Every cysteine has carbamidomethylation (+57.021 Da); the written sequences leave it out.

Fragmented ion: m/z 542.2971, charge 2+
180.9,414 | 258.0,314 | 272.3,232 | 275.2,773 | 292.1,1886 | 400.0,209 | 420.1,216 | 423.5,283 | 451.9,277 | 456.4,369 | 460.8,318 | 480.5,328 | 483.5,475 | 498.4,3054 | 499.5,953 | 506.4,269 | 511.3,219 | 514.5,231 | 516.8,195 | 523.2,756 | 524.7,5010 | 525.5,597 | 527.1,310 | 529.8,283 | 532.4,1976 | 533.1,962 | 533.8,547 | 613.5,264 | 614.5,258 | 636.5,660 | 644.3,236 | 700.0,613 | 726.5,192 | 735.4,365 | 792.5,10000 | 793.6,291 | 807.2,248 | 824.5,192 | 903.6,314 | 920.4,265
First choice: YQGVNVYIK
P(correct): 0.99
Modifications: none
Formula: C51H78N12O14
Precursor mass error: +3.3 ppm
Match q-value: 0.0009
Measured neutral mass: 1082.580 Da
Order not shown by the fragments: N5-V6, I8-K9
Peak assignments: 275.2 (b2-NH3), 292.1 (b2), 423.5 (y3), 460.8 (y8++), 533.1 (parent-H2O++), 636.5 (y5), 644.3 (b6-NH3), 735.4 (y6), 792.5 (y7), 793.6 (y7 iso1), 824.5 (b7), 903.6 (y8-NH3)

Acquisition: The sample: organism: Thraustochytrium sp; strain: ATCC 26185; material: cells; treatment: NaCl 0 g/L. The protein sample was treated with trypsin for digestion. Ions fragmented via CID. Fragments were measured at unit resolution, so match them within 0.5 m/z.